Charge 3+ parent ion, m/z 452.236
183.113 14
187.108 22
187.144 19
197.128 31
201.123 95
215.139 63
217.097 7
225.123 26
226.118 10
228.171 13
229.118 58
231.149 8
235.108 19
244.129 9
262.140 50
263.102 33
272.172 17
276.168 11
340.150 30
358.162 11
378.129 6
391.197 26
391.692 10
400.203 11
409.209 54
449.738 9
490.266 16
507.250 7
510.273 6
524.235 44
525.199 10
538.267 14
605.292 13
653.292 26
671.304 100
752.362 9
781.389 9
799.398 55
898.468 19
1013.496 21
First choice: VELDVKFDFDK (0.99)
Modifications: none; Calculated mass: 1353.6816 Da; Explained intensity: 75%; Bonds covered: 8 of 10; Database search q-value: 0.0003; Order not shown by the fragments: V1-E2, D10-K11
Annotated peaks: 262.140 y2, 409.209 y3, 524.235 y4, 671.304 y5, 799.398 y6, 400.203 y6^2+, 898.468 y7, 449.738 y7^2+, 1013.496 y8, 507.250 y8^2+, 229.118 b2, 244.129 y2-H2O, 391.197 y3-H2O, 653.292 y5-H2O, 781.389 y6-H2O, 391.692 y6-NH3^2+, 201.123 a2, 228.171 VK internal, 235.108 FD-CO internal, 263.102 FD internal, 340.150 ELD-H2O internal, 358.162 ELD internal, 378.129 DFD internal, 490.266 DVKF internal, 525.199 FDFD internal, 538.267 KFDF internal

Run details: Peptides were generated by digestion with trypsin. Measured on Q Exactive (HCD).